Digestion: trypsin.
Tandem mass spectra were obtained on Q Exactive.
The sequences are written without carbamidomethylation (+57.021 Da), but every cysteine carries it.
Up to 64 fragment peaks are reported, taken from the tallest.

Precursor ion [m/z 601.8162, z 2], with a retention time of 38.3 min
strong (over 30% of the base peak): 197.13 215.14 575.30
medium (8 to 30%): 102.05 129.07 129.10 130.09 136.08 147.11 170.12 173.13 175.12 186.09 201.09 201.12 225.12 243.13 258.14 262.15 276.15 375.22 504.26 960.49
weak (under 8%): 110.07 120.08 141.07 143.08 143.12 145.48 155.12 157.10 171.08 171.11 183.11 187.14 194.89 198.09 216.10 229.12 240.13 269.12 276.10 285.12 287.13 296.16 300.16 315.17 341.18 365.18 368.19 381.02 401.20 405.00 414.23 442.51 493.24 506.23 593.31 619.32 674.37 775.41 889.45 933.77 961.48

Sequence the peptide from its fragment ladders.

The 2+ precursor ion, m/z 601.8162, has neutral mass 1201.618 Da.

From a start of water plus a proton (19.018), the y ions read from the C-terminal end:
y1 147.11: +128.09 = K
y2 276.15: +129.04 = E
y3 375.22: +99.07 = V
y4 504.26: +129.04 = E
y5 575.30: +71.04 = A
y6 674.37: +99.07 = V
y7 775.41: +101.04 = T
y8 889.45: +114.04 = N
y9 960.49: +71.04 = A
Final y -> MH+: 242.14 = a gap that may be E + L/I, or K + N (this step gives no order)

Reading, N- to C-terminus: [242.14]ANTVAEVEK (unresolved stretches are given as masses).

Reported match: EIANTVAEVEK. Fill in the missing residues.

242.14 Da is EI, whose residues add up to 242.127.
Total: 1201.619 Da calculated, 1201.618 Da from the precursor.

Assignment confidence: 0.99
Explained peaks: a2 at 215.14, y5 at 575.30, y1-H2O at 129.10, y1 at 147.11, y1-NH3 at 130.09, y3 at 375.22, a1 at 102.05, y2-H2O at 258.14, y4 at 504.26, y2 at 276.15, int(TV-CO) at 173.13, int(AN) at 186.09, int(AE) at 201.09, b2-H2O at 225.12, y9 at 960.49, b2 at 243.13, int(TV) at 201.12, int(VAE) at 300.16, y7 at 775.41, int(ANT) at 287.13, int(TV-H2O) at 183.11, y6 at 674.37, int(NT) at 216.10, int(ANT-H2O) at 269.12, int(VA-CO) at 143.12, int(NTV) at 315.17, prec-NH3++ at 593.31, y8 at 889.45, int(EV) at 229.12, int(VA) at 171.11, int(TVAE) at 401.20, int(NT-H2O) at 198.09, b3-H2O at 296.16